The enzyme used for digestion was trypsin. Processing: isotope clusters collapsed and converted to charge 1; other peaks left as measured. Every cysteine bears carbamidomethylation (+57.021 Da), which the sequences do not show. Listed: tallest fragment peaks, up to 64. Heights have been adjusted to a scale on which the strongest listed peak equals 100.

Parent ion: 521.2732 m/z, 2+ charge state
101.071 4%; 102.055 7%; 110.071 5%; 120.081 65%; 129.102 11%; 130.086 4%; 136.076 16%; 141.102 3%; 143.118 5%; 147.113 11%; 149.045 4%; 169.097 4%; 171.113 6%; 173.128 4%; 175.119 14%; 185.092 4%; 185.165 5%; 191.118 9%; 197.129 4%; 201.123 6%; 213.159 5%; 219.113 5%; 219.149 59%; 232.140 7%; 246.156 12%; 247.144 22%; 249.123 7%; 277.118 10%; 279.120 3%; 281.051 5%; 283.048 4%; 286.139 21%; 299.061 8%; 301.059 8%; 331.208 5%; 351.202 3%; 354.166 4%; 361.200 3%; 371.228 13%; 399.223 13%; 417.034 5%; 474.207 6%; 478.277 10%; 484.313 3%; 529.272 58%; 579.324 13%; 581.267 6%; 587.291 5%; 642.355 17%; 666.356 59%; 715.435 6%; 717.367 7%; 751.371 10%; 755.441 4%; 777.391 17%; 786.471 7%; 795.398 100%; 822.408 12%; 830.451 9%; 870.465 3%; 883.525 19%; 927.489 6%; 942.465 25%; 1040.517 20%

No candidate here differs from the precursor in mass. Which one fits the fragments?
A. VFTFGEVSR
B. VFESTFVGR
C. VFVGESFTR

The answer is VFESTFVGR, option B. Matching the b and y ions to the spectrum gives 4 for A, 9 for B and 4 for C.

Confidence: 99%
Interpreted peaks: 102.055 [imm(E)], 120.081 [imm(F)], 175.119 [y1+], 219.149 [a2+], 232.140 [y2+], 247.144 [b2+], 249.123 [int(TF)], 277.118 [int(FE)], 331.208 [y3+], 478.277 [y4+], 579.324 [y5+], 666.356 [y6+], 777.391 [y7-H2O+], 795.398 [y7+], 942.465 [y8+]